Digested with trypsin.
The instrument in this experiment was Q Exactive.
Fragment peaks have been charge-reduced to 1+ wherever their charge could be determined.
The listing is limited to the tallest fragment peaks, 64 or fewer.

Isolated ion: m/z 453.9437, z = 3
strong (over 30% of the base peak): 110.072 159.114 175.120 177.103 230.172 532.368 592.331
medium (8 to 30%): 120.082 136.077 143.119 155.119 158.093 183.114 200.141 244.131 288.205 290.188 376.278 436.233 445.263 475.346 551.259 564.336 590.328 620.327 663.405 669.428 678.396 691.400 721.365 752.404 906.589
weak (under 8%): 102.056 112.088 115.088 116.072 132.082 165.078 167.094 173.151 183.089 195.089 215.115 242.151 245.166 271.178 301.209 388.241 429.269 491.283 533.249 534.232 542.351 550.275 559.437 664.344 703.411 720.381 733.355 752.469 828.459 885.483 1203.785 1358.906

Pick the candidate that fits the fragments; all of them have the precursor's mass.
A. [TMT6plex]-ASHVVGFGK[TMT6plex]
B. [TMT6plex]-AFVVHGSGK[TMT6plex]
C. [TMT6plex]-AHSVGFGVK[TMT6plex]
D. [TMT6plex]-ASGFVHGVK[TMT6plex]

[TMT6plex]-ASGFVHGVK[TMT6plex], candidate D. Matching b and y ions: 3 for A, 2 for B, 6 for C and 11 for D.

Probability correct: 0.99
Fragment matches: 110.072 H immonium, 120.082 F immonium, 230.172 intact tag, 301.209 b_1, 376.278 y_1, 388.241 b_2, 445.263 b_3, 475.346 y_2, 532.368 y_3, 564.336 a_4, 592.331 b_4, 663.405 a_5, 669.428 y_4, 691.400 b_5, 828.459 b_6, 885.483 b_7